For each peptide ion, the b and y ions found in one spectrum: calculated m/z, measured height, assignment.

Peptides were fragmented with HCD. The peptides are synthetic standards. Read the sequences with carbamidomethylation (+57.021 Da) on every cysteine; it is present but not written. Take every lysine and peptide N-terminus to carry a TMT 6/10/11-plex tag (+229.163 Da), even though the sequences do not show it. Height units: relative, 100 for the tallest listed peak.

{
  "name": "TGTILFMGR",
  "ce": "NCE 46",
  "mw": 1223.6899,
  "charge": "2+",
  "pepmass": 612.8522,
  "mz": [175.12,232.14,331.22,363.18,388.24,419.24,489.29,510.25,602.37,623.33,715.46,736.42,837.47,862.52,894.49],
  "intensity": [60,16,13,14,16,2,100,15,97,12,52,6,3,8,11],
  "assignment": ["y1","y2","b1","y3","b2","y7++","b3","y4","b4","y5","b5","y6","y7","b6","y8"]
}

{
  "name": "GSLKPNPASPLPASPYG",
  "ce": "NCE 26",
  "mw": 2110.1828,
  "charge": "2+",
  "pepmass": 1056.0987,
  "mz": [239.10,336.16,423.19,487.31,591.28,612.38,655.90,704.36,760.96,801.41,809.49,844.57,845.01,888.52,937.05,1018.58,1223.75,1267.63,1310.78,1520.92,1689.01,1776.04],
  "intensity": [2,34,15,2,63,5,15,1,71,23,3,20,35,100,1,14,10,5,19,23,1,3],
  "assignment": ["y2","y3","y4","b3","y6","b8++","b9++","y7","b11++","y8","b12++","b4","b13++","b14++","b15++","b16++","b8","y13","b9","b11","b13","b14"]
}

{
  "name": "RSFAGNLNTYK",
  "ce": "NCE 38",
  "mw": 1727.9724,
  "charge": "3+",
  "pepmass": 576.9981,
  "mz": [193.64,237.16,270.17,310.69,320.70,346.21,374.72,376.28,386.27,431.74,473.30,488.28,539.34,545.30,595.83,620.37,640.39,677.36,691.41,748.43,754.43,862.47,867.51,975.56,1038.58,1089.60,1190.65],
  "intensity": [5,5,3,2,2,6,11,97,6,100,1,32,90,60,11,2,63,3,5,10,45,44,5,6,1,5,2],
  "assignment": ["b1++","b2++","y2++","b3++","y3++","b4++","b5++","y1","b1","b6++","b2","b7++","y2","b8++","b9++","b3","y3","b10++","b4","b5","y4","b6","y5","b7","y7","b8","b9"]
}

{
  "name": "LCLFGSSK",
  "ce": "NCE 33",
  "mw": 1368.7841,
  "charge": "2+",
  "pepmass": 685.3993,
  "mz": [343.25,376.28,463.31,503.28,550.34,607.36,616.37,754.43,763.44,820.46,867.51,907.49,994.52,1027.54],
  "intensity": [100,30,23,57,18,59,39,39,21,7,15,6,4,24],
  "assignment": ["b1","y1","y2","b2","y3","y4","b3","y5","b4","b5","y6","b6","b7","y7"]
}

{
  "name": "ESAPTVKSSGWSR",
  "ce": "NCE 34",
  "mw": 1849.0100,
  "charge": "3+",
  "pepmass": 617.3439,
  "mz": [175.12,262.15,359.21,446.24,448.23,505.25,517.28,518.79,568.32,586.36,592.28,614.33,618.85,629.87,667.37,673.39,679.32,701.90,702.89,715.38,746.41,794.94,814.45,838.46,1036.57,1135.64,1236.69,1333.74,1404.78,1491.81],
  "intensity": [76,13,71,82,8,10,100,7,8,30,17,10,4,12,37,17,34,28,18,37,20,5,25,18,14,4,8,23,4,5],
  "assignment": ["y1","y2","b1","b2","y3","y4","b3","y7++","y8++","b7++","y5","b4","y9++","b8++","y10++","b9++","y6","b10++","y11++","b5","y12++","b11++","b6","b12++","y7","y8","y9","y10","y11","y12"]
}

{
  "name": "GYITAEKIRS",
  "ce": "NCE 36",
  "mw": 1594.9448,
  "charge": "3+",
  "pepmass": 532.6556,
  "mz": [287.19,366.75,375.24,450.26,517.31,563.34,573.86,611.37,655.39,664.39,667.91,735.42,864.47,1033.62],
  "intensity": [17,45,10,58,22,61,22,100,11,25,39,29,25,16],
  "assignment": ["b1","y4++","y3","b2","y7++","b3","y8++","b7++","y9++","b4","b8++","b5","b6","y7"]
}

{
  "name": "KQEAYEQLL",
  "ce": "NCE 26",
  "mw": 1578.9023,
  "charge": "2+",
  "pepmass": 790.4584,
  "mz": [132.10,245.19,373.24,458.29,539.82,587.43,604.34,668.37,724.91,844.53,915.57,1078.63,1207.67,1335.73],
  "intensity": [2,3,2,7,10,2,33,100,48,2,2,2,4,1],
  "assignment": ["y1","y2","y3","b4++","b5++","b1","b6++","b7++","b8++","b3","b4","b5","b6","b7"]
}

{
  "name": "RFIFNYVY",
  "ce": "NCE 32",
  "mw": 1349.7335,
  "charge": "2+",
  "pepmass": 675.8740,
  "mz": [182.08,281.15,386.27,397.25,454.27,533.34,535.80,585.34,646.42,793.49,907.54,1070.60,1169.67],
  "intensity": [9,7,2,2,48,1,100,56,3,5,33,33,6],
  "assignment": ["y1","y2","b1","b4++","b5++","b2","b6++","b7++","b3","b4","b5","b6","b7"]
}

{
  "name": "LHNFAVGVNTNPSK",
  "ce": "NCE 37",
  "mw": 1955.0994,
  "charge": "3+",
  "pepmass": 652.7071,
  "mz": [240.66,280.68,297.68,343.25,371.22,376.28,406.73,456.27,463.31,480.31,484.78,534.31,560.36,591.34,594.36,674.40,741.42,775.45,812.46,889.49,911.53,968.55,1045.58,1067.62,1181.66],
  "intensity": [2,14,50,7,78,24,65,11,25,16,31,2,100,2,18,15,19,8,28,7,14,19,3,6,2],
  "assignment": ["b2++","y3++","b3++","b1","b4++","y1","b5++","b6++","y2","b2","b7++","b8++","y3","b9++","b3","y4","b4","y5","b5","y6","b6","b7","y8","b8","b9"]
}